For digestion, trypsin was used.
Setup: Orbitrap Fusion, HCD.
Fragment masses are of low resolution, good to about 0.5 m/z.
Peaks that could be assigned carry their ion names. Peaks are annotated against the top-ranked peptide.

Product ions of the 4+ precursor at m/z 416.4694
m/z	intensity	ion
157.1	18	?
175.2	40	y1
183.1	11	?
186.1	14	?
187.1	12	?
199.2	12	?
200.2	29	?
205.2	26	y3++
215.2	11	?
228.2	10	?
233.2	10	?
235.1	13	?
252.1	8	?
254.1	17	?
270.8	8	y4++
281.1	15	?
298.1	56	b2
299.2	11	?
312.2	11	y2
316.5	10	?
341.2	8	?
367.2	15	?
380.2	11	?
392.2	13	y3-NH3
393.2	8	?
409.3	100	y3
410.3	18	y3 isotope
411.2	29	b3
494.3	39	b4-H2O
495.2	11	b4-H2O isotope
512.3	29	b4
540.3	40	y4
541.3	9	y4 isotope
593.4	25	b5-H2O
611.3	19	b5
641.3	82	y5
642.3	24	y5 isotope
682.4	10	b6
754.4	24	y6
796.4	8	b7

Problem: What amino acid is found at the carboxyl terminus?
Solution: Arginine, written R.

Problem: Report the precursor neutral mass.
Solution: 1661.848 Da, which is the difference m/z − 1.00728 multiplied by 4.

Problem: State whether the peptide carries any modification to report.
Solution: Yes, as follows: carbamidomethylation on C1.

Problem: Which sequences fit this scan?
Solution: C[+57.0215]HLTVANLLTMPHR, probability 0.99

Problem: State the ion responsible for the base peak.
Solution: At m/z 409.3 the ion is y3, which denotes the last 3 residues (PHR), charge 1+.

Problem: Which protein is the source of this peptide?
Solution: N-succinylarginine dihydrolase (astB, A0A147J8A6, Sphingomonas sanguinis), residues 115 to 128 (not unique: other genes encoding it, 2).

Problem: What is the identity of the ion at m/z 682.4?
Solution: m/z 682.4 corresponds to b6, i.e. the first 6 residues (CHLTVA), charge 1+.